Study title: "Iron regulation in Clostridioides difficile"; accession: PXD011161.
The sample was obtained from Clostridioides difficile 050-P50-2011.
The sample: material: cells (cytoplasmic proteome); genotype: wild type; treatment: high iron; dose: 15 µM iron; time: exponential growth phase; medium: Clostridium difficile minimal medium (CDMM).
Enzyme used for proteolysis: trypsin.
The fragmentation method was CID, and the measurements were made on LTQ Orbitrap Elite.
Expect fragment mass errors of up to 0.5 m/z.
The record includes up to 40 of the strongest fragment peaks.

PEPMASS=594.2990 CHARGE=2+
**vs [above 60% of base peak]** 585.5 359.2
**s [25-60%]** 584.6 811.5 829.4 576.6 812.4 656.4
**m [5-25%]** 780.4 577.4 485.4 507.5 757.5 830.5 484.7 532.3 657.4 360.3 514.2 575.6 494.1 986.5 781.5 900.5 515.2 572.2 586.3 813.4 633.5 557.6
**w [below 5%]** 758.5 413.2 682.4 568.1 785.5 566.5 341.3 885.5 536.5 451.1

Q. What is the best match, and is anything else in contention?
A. SNTQTPTVPDK [99%]

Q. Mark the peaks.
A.
y3-H2O: 341.3
y3: 359.2
y3 iso1: 360.3
b4-H2O: 413.2
b5-H2O: 514.2
b5: 532.3
p-H2O 2+: 585.5
y6: 656.4
y6 iso1: 657.4
y7: 757.5
y7 iso1: 758.5
b8-H2O: 811.5
b8: 829.4
b8 iso1: 830.5
y8: 885.5
y9: 986.5

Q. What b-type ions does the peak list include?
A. b5 and b8.

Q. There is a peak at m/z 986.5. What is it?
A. m/z 986.5, ion y9, the last 9 residues (TQTPTVPDK), charge 1+.

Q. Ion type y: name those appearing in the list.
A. y3, y6, y7, y8 and y9.

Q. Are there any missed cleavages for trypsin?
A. Missed sites: 0.